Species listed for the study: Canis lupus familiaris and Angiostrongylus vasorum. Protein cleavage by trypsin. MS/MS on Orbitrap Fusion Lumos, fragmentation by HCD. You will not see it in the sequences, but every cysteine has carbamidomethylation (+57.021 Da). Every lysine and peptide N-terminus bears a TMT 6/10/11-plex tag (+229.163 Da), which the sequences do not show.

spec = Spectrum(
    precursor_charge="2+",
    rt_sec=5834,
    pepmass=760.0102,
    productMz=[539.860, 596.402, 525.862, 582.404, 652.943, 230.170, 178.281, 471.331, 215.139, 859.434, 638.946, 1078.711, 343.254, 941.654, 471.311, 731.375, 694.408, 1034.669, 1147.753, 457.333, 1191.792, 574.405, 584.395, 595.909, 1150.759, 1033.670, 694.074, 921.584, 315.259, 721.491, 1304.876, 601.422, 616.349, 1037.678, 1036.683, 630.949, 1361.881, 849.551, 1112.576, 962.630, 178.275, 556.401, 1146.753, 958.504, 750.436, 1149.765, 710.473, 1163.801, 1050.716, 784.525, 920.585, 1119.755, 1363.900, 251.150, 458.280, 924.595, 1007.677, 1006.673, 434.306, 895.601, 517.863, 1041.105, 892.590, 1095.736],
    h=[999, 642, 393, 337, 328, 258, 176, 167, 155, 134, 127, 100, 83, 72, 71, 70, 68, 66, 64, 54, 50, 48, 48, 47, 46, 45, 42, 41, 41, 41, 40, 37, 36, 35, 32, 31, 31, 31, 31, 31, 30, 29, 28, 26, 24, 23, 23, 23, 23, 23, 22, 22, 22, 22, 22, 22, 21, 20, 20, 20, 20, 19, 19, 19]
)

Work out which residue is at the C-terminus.
Valine (V)

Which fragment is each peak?
y2 +PV 215.139, b1 +L 343.254, b2 +Q 471.311, b3 +I 584.395, b4 +K 941.654, b4 2+ 471.331, b5 +H 1078.711, b5 2+ 539.860, b6 +L 1191.792, b6 2+ 596.402, b7 +L 1304.876, b7 2+ 652.943, a1 315.259, a3 556.401, a5 1050.716, a6 1163.801, int. HL 251.150, int. IKHL 721.491, intact tag 230.170

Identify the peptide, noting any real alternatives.
LQIKHLLPV
Confidence: 99%
Alternative assignments: none found